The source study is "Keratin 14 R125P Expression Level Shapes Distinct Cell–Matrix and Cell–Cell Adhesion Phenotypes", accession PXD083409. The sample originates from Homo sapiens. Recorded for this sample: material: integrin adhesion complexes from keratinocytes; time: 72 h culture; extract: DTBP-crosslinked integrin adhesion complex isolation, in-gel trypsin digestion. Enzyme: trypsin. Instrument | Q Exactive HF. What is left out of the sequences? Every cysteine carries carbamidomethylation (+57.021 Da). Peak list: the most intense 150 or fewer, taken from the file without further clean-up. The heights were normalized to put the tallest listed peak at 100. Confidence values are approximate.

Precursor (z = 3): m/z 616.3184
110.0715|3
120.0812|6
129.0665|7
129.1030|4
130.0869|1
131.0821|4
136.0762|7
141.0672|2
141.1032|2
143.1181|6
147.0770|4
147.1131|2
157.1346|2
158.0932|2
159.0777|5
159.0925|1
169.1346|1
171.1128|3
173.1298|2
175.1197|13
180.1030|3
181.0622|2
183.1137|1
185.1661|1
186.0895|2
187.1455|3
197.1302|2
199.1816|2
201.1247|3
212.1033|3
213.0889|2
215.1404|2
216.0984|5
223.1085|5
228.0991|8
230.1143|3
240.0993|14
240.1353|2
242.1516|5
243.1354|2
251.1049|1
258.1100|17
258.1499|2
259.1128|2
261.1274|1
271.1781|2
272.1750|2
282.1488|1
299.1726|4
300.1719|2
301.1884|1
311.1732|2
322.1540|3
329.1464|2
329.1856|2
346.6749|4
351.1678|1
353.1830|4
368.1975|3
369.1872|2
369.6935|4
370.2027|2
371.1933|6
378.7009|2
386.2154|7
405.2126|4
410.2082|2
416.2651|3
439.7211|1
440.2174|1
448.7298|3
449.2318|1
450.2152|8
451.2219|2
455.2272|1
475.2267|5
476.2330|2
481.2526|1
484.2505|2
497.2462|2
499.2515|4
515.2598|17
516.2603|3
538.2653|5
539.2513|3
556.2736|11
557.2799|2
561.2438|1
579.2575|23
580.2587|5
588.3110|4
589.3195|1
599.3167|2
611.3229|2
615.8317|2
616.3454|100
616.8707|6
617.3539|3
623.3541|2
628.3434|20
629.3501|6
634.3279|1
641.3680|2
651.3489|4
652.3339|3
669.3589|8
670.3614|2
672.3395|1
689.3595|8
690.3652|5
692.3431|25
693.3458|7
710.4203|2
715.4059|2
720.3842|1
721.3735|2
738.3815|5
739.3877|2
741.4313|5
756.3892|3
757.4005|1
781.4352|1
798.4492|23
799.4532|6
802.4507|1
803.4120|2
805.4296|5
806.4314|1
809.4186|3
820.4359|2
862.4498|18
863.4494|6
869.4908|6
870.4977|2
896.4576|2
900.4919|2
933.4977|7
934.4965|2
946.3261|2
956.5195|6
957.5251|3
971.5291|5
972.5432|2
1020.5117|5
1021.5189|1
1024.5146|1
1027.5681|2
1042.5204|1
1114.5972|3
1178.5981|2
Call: (ac)-SQLQGLSASAGLLEQM(ox)R (moderate)
What each peak is: 129.07 is internal-AG, 131.08 is internal-SA-CO, 141.07 is internal-SA-H2O, 143.12 is internal-GL-CO, 158.09 is y1-NH3, 159.08 is internal-SA, 171.11 is internal-GL, 173.13 is internal-LS-CO, 175.12 is y1, 183.11 is internal-LS-H2O, 186.09 is internal-QG, 201.12 is internal-LS, 215.14 is internal-LE-CO, 216.10 is internal-SAG, 230.11 is a2, 240.10 is b2-H2O, 242.15 is internal-QL, 243.14 is internal-LE, 258.11 is b2, 259.11 is b2 iso1, 299.17 is internal-LQG, 322.15 is y2, 329.19 is internal-GLSA, 346.67 is y5++, 353.18 is b3-H2O, 371.19 is b3, 386.22 is y3-CH4SO, 450.22 is y3, 451.22 is y3 iso1, 499.25 is b4, 515.26 is y4-CH4SO, 516.26 is y4-CH4SO iso1, 538.27 is b5-H2O, 539.25 is b5-NH3, 556.27 is b5, 557.28 is b5 iso1, 561.24 is y4-H2O, 579.26 is y4, 580.26 is y4 iso1, 628.34 is y5-CH4SO, 629.35 is y5-CH4SO iso1, 641.37 is a6, 651.35 is b6-H2O, 652.33 is b6-NH3, 669.36 is b6, 670.36 is b6 iso1, 692.34 is y5, 693.35 is y5 iso1, 738.38 is b7-H2O, 739.39 is b7-H2O iso1, 741.43 is y6-CH4SO, 756.39 is b7, 798.45 is y7-CH4SO, 799.45 is y7-CH4SO iso1, 805.43 is y6, 806.43 is y6 iso1, 809.42 is b8-H2O, 862.45 is y7, 863.45 is y7 iso1, 869.49 is y8-CH4SO, 870.50 is y8-CH4SO iso1, 896.46 is b9-H2O, 933.50 is y8, 934.50 is y8 iso1, 956.52 is y9-CH4SO, 957.53 is y9-CH4SO iso1, 1020.51 is y9, 1021.52 is y9 iso1, 1024.51 is b11-H2O, 1042.52 is b11, 1114.60 is y11-CH4SO, 1178.60 is y11